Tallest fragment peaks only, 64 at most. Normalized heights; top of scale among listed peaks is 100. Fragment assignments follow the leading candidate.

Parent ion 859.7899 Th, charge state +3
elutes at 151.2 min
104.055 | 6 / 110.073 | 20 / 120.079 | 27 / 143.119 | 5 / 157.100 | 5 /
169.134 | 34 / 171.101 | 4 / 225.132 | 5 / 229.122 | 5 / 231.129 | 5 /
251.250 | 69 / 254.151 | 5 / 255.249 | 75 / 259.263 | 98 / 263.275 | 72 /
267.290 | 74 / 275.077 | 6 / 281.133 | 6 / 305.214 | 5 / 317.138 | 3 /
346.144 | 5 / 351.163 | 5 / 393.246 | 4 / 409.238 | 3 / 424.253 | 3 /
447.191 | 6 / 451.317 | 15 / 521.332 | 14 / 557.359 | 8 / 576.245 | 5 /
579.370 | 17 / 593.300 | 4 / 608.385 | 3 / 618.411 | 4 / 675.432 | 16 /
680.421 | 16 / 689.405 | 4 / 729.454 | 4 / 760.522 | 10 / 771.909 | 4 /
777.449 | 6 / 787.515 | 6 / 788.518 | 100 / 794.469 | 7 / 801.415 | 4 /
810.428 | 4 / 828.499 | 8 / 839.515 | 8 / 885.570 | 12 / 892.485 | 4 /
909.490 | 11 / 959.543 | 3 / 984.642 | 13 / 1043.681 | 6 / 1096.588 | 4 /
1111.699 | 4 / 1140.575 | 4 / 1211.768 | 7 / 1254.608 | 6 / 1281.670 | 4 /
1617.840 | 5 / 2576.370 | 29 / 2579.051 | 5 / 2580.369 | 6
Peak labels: Imm-F (120.08) | Imm-H (110.07) | y(7)+ (828.50) | Imm-M (104.06) | tag ion (305.21) | y(11)+ (1281.67) | b(6)+ (892.49) | y(9)+ (1096.59) | b(13)-NH3++ (801.42) | y(8)+ (959.54)
Rank 1: (tmtpro)-C(cam)TVIGGSGFLGQHMVEQLLAR (confidence 0.90)
Modified residues: a TMTpro tag on the N-terminus and carbamidomethylation on C1
Theoretical neutral mass: 2576.3528 Da
Intensity explained: 9%
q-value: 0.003
Residues whose order the peaks leave open: C1-G6, S7-L10, G11-Q12, V15-R21
Apparently also in the isolation window: (tmtpro)-ISLGLPVGAVINC(cam)ADNTGAK(tmtpro), 3+, precursor 860.15. Ions: y(1)+ (451.32) | b(3)+ (618.41) | b(4)+ (675.43) | y(4)+ (680.42) | b(5)+ (788.52) | y(5)+ (794.47) | b(6)+ (885.57) | y(6)+ (909.49) | b(7)+ (984.64) | b(10)+ (1211.77) | y(9)+ (1254.61)

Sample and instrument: Organism(s): Cricetulus griseus. Proteins were digested with trypsin. Acquisition instrument: timsTOF Pro.